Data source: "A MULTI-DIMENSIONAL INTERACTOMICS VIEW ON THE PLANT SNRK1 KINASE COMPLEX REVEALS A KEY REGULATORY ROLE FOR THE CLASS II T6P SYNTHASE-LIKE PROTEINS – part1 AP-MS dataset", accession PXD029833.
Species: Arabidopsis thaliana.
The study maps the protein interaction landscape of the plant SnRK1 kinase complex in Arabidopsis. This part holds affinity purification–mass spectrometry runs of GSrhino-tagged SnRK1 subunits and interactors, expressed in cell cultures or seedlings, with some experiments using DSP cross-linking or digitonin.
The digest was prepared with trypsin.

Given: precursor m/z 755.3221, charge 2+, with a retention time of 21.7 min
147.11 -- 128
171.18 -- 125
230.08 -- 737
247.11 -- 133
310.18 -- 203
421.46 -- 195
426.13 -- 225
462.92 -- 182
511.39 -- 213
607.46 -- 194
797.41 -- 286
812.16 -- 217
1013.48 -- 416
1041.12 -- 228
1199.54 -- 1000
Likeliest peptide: YM(ox)DATDGSTIEYK (prob. 99%)
Molecular formula: C64H96N14O26S | Error: -2.9 ppm | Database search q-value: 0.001 | Precursor neutral mass: 1508.630 Da | Residues whose order the peaks leave open: Y1-M2, T5-D6, G7-E11
Peak annotations:
* 1199.54 = y11
* 1013.48 = y9
* 797.41 = y7
* 426.13 = b3
* 310.18 = y2
* 247.11 = b2-CH4SO
* 147.11 = y1